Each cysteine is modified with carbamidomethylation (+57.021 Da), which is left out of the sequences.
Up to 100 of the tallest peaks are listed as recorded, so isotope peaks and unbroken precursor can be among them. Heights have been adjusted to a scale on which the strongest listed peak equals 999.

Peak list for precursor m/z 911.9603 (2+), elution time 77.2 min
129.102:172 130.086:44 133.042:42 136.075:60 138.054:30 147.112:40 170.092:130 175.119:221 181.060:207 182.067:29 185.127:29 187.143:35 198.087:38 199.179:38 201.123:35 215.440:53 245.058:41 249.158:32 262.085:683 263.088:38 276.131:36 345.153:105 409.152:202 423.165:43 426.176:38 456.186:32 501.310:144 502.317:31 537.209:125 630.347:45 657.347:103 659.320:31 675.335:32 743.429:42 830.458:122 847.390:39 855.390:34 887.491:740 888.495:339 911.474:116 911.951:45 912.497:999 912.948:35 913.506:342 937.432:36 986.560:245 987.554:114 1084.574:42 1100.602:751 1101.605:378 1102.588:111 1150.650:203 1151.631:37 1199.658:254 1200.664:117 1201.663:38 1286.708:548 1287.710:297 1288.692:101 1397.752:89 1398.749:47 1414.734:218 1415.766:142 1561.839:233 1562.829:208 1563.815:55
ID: NM(+15.99)FQSVNVGSLENVIR, probability 99%
Mods: oxidation on M2 | Precursor error: +0.9 ppm | Bond coverage: 12 of 15 | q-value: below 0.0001 | Protein: Eukaryotic translation initiation factor 3 subunit A (100116055, A0A7M7GFH7) | Measured neutral mass: 1821.906 Da | Stretches of unproven order: N1-M2, N13-I15
What each peak is: 175.119 y(1), 198.087 b(2)-CH4SO, 201.123 int(SL), 245.058 b(2)-NH3, 262.085 b(2), 263.088 b(2) iso1, 276.131 int(FQ), 345.153 b(3)-CH4SO, 409.152 b(3), 423.165 int(M(+15.99)FQ), 501.310 y(4), 502.317 y(4) iso1, 537.209 b(4), 630.347 y(5), 743.429 y(6), 830.458 y(7), 887.491 y(8), 888.495 y(8) iso1, 911.951 p²⁺, 986.560 y(9), 1100.602 y(10), 1101.605 y(10) iso1, 1199.658 y(11), 1200.664 y(11) iso1, 1201.663 y(11) iso2, 1286.708 y(12), 1287.710 y(12) iso1, 1397.752 y(13)-NH3, 1398.749 y(13)-NH3 iso1, 1414.734 y(13), 1561.839 y(14), 1562.829 y(14) iso1

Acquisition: Sampled organism(s): Nasonia vitripennis. The sample was digested using trypsin. The mass spectrometer was Q Exactive HF.